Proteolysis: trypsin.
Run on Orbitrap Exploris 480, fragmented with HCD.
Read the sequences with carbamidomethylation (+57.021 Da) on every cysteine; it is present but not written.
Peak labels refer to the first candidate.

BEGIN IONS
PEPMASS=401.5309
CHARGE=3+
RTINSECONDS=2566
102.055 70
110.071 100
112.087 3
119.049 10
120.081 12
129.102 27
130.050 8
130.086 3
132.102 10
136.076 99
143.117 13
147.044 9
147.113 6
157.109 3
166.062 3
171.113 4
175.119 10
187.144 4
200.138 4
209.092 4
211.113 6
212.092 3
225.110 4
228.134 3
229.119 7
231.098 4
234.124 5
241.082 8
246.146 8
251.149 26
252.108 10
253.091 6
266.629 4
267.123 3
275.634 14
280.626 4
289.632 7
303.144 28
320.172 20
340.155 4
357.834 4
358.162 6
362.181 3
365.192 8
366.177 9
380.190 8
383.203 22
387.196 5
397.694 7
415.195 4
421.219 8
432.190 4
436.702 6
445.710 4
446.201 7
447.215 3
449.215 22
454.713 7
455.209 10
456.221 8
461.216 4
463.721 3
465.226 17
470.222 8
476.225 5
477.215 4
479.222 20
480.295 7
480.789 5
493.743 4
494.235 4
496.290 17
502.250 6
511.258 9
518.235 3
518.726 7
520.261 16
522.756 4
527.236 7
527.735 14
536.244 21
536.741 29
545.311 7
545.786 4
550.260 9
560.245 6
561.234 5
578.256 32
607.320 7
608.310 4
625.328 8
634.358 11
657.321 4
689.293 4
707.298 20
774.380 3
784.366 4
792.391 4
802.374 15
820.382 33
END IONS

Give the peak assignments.
132.102 y1 +L | 246.146 y2 +N | 383.203 y3 +H | 496.290 y4 +L | 625.328 y5 +E | 520.261 y8++ +REE | 320.172 b2 +YR | 449.215 b3 +E | 225.110 b3++ | 578.256 b4 +E | 289.632 b4++ | 707.298 b5 +E | 820.382 b6 +L | 479.222 b7++ +H | 536.244 b8++ +N | 228.134 y2-H2O | 229.119 y2-NH3 | 365.192 y3-H2O | 366.177 y3-NH3 | 607.320 y5-H2O | 511.258 y8-H2O++ | 303.144 b2-NH3 | 432.190 b3-NH3 | 560.245 b4-H2O | 561.234 b4-NH3 | 280.626 b4-H2O++ | 689.293 b5-H2O | 802.374 b6-H2O | 470.222 b7-H2O++ | 527.236 b8-H2O++ | 527.735 b8-NH3++ | 421.219 a3 | 550.260 a4 | 792.391 a6 | 251.149 int. LH | 252.108 int. HN | 362.181 int. ELH-H2O | 380.190 int. ELH | 415.195 int. REE | 494.235 int. ELHN | 102.055 Imm-E | 110.071 Imm-H | 112.087 Imm-R-NH3 | 136.076 Imm-Y

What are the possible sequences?
YREEELHNL
Certainty: 99%